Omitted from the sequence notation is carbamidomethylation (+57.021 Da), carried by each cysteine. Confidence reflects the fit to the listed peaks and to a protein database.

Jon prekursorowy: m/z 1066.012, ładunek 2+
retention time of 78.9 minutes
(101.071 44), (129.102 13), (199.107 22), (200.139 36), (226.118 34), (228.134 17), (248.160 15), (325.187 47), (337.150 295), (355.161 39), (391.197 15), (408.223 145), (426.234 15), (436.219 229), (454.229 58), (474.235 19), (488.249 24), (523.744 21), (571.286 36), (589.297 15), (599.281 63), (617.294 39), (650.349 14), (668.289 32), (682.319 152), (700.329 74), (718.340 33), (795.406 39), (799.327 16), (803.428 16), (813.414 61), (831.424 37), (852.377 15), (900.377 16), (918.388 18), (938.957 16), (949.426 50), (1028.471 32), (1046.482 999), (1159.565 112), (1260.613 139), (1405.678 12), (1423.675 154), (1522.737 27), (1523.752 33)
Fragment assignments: 248.160: y2 +TK | 852.377: y7 | 949.426: y8 +P | 1046.482: y9 +P | 523.744: y9^2 | 1159.565: y10 +L | 1260.613: y11 +T | 1423.675: y12 +Y | 1522.737: y13 +V | 129.102: y1-H2O | 1028.471: y9-H2O | 571.286: y10-H2O^2 | 1405.678: y12-H2O | 668.289: int PPSQEE | 101.071: imm. Q | 1523.752: y13+i
Proposed sequence: PREPQ(+0.98)VYTLPPSQEEMTK (prob. 45%); alternatively PREPQVYTLPPSQEEMTK at M+1 (prob. 40%); alternatively another sequence or form (prob. 15%)
A deamidated peptide is hard to tell from a heavier isotope of the unmodified one.
Precursor neutral mass: 2130.009 Da

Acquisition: Organism(s): Homo sapiens. Fragmentation was carried out by HCD.